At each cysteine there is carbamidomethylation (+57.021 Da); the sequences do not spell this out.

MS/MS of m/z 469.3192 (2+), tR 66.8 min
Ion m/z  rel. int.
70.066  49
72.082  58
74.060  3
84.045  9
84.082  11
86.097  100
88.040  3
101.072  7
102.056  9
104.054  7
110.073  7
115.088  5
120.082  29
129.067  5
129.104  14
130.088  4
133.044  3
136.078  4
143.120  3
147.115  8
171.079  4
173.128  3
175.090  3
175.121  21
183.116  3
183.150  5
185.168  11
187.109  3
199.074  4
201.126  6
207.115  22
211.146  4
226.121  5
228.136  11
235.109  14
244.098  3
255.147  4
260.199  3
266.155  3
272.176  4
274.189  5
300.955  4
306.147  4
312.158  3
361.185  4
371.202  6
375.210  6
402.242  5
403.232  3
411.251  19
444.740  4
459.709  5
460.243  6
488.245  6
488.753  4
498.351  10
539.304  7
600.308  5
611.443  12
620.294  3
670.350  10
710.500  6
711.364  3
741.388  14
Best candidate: no confident match

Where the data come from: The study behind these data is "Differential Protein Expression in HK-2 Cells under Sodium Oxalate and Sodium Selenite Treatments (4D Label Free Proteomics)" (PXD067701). The sample analysed here came from Homo sapiens. Digested with trypsin. MS instrument: Q Exactive | fragmentation: HCD.